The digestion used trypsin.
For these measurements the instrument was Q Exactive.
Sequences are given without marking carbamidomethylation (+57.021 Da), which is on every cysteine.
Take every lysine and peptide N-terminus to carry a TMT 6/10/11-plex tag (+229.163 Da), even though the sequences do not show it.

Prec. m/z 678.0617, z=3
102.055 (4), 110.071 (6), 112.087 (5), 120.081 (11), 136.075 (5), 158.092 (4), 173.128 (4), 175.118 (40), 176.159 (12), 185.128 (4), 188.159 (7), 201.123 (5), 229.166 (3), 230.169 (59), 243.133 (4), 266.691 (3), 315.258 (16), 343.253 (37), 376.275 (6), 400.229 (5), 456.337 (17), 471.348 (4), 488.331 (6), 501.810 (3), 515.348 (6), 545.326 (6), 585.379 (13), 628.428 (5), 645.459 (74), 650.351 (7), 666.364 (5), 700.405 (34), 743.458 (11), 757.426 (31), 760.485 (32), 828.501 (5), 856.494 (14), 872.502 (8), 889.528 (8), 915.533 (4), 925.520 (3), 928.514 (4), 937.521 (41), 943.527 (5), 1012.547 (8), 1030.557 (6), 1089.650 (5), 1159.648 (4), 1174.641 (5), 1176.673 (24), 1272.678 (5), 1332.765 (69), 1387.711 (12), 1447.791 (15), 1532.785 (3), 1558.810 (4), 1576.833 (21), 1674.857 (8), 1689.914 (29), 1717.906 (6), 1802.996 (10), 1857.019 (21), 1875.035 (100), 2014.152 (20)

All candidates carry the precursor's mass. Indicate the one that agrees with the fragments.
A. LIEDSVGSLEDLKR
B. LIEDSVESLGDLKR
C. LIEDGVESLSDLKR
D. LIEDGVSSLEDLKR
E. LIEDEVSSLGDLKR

Answer: D
b and y ions with a match: 20 for A, 14 for B, 17 for C, 23 for D and 15 for E.

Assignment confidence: 99%
Fragment matches:
ion	m/z
y1+	175.118
y2++	266.691
y3+	645.459
y4+	760.485
y5+	889.528
y6++	501.810
y7+	1089.650
y7++	545.326
y8+	1176.673
y10+	1332.765
y11+	1447.791
y12+	1576.833
y13+	1689.914
b1+	343.253
b2+	456.337
b3+	585.379
b4+	700.405
b5+	757.426
b6+	856.494
b7+	943.527
b8+	1030.557
b10+	1272.678
b11+	1387.711
y1-NH3+	158.092
y2-NH3+	515.348
y3-NH3+	628.428
y4-NH3+	743.458
y5-NH3+	872.502
y8-NH3+	1159.648
y12-H2O+	1558.810
b7-H2O+	925.520
b8-H2O+	1012.547
a1+	315.258
a6+	828.501
a7+	915.533
internal SL-CO	173.128
internal SL	201.123
internal IE	243.133
internal LK	471.348
E immonium	102.055
R-NH3 immonium	112.087
whole tag	230.169